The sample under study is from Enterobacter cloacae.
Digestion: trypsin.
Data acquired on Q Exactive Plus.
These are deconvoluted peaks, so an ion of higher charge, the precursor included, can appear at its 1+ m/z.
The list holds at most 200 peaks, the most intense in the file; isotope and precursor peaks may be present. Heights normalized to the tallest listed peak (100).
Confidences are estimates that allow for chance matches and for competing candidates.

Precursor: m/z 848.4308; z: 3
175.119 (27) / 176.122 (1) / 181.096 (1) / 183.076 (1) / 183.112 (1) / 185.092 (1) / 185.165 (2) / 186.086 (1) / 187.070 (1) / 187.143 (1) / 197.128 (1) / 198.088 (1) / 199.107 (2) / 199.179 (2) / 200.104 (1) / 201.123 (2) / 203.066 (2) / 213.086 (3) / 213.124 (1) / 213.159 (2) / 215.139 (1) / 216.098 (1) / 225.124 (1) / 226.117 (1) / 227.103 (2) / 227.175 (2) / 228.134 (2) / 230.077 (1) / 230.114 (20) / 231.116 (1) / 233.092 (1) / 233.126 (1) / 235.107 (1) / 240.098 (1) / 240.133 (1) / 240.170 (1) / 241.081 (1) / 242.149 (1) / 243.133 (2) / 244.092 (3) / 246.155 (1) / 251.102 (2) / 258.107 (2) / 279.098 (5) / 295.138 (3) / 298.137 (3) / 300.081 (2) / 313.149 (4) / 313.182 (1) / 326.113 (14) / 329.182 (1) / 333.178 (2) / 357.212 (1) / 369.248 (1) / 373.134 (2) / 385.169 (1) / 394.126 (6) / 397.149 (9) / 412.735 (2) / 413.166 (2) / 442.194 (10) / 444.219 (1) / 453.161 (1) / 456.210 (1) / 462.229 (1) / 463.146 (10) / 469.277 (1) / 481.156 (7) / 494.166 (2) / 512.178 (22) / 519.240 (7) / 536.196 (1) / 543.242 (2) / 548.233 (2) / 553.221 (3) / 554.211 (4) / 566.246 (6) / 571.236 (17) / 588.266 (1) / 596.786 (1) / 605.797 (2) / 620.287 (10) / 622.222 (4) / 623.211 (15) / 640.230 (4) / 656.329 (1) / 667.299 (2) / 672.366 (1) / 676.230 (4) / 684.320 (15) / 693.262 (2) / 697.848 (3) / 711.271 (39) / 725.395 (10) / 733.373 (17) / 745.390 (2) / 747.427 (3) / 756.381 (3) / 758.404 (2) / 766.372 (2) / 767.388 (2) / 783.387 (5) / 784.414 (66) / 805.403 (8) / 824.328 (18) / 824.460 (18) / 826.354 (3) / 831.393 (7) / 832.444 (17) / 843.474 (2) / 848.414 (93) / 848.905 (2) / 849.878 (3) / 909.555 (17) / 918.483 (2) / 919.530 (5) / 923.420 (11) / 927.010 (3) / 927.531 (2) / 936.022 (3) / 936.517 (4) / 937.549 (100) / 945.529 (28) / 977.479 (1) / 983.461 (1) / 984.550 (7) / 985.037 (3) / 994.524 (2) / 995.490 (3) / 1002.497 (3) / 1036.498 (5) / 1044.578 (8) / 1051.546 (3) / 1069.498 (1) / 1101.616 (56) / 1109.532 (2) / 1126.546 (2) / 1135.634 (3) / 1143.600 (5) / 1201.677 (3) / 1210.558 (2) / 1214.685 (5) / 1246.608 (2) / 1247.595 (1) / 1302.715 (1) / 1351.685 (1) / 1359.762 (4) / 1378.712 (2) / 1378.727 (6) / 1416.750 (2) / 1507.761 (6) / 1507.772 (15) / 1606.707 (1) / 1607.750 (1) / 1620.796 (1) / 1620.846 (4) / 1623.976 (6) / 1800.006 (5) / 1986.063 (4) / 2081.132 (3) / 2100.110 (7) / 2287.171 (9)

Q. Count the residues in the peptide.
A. 23 amino acid residues.

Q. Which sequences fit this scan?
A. EGTRPAIVIPTNEELVIAQDAC(+47.98)R
Estimated probability: 0.90
Also possible: none found

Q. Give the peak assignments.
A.
175.119,y1
176.122,y1 isotope
187.070,b2
295.138,internal PTN-H2O
313.149,internal PTN
326.113,y2
373.134,internal NEE
397.149,y3
412.735,b8++
442.194,internal PTNE
444.219,b4
469.277,b9++
494.166,y4-H2O
512.178,y4
571.236,internal PTNEE
622.222,y5-H2O
623.211,y5-NH3
640.230,y5
684.320,internal PTNEEL
693.262,y6-H2O
711.271,y6
725.395,b7
745.390,b14-H2O++
824.460,b8
909.555,a9
919.530,b9-H2O
923.420,y8
937.549,b9
1036.498,y9
1135.634,b11
1378.727,b13
1507.772,b14
1606.707,y14
1620.846,b15

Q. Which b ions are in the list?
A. b2, b4, b7, b8, b9, b11, b13, b14 and b15.